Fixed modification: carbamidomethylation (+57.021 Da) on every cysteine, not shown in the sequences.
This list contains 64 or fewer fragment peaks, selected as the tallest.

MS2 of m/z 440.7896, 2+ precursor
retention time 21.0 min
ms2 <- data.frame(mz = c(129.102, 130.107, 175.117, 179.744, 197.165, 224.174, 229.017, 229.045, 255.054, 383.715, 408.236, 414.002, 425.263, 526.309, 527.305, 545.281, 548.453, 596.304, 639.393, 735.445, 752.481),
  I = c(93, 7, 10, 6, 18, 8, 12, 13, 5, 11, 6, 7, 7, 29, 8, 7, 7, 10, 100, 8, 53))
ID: KIITHLR - 95%
Mods: none
Formula: C40H73N13O9
Monoisotopic mass: 879.5654 Da
Error: -0.9 ppm
Matched intensity: 52%
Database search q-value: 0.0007
Protein match: Metaxin-1 (MTX1, Q13505)
Species: Homo sapiens
Neutral mass: 879.565 Da
Residues the ladder does not order: H5-L6
Peak assignments:
| m/z | ion |
|---|---|
| 639.393 | y5 |
| 752.481 | y6 |
| 526.309 | y4 |
| 175.117 | y1 |
| 224.174 | b2-H2O |
| 735.445 | y6-NH3 |
| 425.263 | y3 |
| 408.236 | y3-NH3 |

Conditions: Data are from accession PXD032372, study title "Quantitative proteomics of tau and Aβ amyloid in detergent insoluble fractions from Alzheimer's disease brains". Organism(s): Homo sapiens. For digestion, Lys-N was used. Fragmentation: HCD; instrument: Orbitrap Eclipse.